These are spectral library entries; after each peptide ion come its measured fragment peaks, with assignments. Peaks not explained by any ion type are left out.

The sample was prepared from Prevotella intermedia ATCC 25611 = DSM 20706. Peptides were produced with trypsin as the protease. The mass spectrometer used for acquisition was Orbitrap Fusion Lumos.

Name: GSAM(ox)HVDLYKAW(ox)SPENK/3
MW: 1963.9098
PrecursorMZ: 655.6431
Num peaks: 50
110.071 6 H immonium
129.102 100 y1-18
130.086 8 y1-17
136.075 20 Y immonium
145.061 5 b2
147.113 16 y1
198.087 11 b3-18
209.092 4 internal-PE-18
216.098 6 b3
227.103 7 internal-PE
244.129 8 y4^2
261.155 29 y2
292.165 6 internal-YK
341.145 10 internal-PEN
379.677 11 y6-18^2
436.193 4 b5-64
470.225 5 y4-17
487.251 44 y4
500.192 8 b5
557.261 5 y5-17
574.283 31 y5
586.283 11 b11-18^2
595.287 8 b11^2
599.262 10 b6
626.322 6 y10^2
634.310 19 precursor-64^3
649.643 9 precursor-18^3
683.834 5 y11^2
714.287 17 b7
733.372 9 y12^2
739.836 6 b13^2
758.346 33 y6-18
763.374 11 b8-64
776.356 13 y6
793.388 6 y13-17^2
799.379 5 a8
801.899 14 y13^2
809.359 5 b8-18
827.370 28 b8
829.381 13 y7-18
847.393 57 y7
875.409 4 y14^2
926.439 19 b9-64
962.437 5 a9
972.426 6 b9-18
975.489 17 y8
990.434 36 b9
1118.521 5 b10
1138.547 4 y9
1366.659 8 y11
Confidence: 0.90